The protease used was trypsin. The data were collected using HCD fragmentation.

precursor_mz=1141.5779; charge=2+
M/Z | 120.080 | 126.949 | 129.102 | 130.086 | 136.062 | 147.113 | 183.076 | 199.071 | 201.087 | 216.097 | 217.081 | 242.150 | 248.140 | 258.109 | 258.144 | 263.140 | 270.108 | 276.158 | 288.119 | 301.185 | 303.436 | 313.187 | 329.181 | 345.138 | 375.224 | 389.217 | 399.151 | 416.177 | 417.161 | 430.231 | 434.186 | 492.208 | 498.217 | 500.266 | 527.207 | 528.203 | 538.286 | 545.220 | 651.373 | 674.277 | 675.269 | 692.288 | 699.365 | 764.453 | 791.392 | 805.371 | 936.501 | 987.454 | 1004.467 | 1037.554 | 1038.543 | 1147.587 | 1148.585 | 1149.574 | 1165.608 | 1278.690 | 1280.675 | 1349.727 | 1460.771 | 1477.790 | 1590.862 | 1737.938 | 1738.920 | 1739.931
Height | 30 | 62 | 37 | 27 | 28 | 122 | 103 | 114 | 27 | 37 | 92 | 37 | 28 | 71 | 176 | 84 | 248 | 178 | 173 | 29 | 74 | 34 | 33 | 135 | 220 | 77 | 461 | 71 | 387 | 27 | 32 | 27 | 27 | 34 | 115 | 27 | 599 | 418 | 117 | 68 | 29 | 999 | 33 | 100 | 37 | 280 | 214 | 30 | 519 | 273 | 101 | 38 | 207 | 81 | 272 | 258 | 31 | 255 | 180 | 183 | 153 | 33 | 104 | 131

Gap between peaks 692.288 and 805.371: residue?
They sit 113.083 apart, and that matches leucine or isoleucine (L/I) (residue mass 113.084).

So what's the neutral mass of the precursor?
2281.141 Da, from (m/z − 1.00728) × 2.

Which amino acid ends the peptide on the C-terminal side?
Lysine (K)

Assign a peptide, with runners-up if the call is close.
1. [Acetyl]-SASEQFIQAIQTGDLIYVEK, 0.99

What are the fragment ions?
147.113 y1 +K
276.158 y2 +E
375.224 y3 +V
538.286 y4 +Y
651.373 y5 +I
764.453 y6 +L
936.501 y8 +GD
1037.554 y9 +T
1165.608 y10 +Q
1278.690 y11 +I
1349.727 y12 +A
1477.790 y13 +Q
1590.862 y14 +I
1737.938 y15 +F
201.087 b2 +[Acetyl]-SA
288.119 b3 +S
417.161 b4 +E
545.220 b5 +Q
692.288 b6 +F
805.371 b7 +I
1004.467 b9 +QA
129.102 y1-H2O
130.086 y1-NH3
258.144 y2-H2O
1148.585 y10-NH3
1460.771 y13-NH3
183.076 b2-H2O
270.108 b3-H2O
399.151 b4-H2O
527.207 b5-H2O
674.277 b6-H2O
199.071 SE-H2O internal
217.081 SE internal
242.150 IQ internal
258.109 EQ internal
263.140 YV internal
313.187 IQA internal
345.138 SEQ internal
389.217 QFI internal
416.177 ASEQ internal
492.208 SEQF internal
120.080 immonium F

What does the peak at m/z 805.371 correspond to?
The identity of the m/z 805.371 peak is b7: the first 7 residues (SASEQFI), charge 1+.

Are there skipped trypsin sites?
Missed cleavages: none.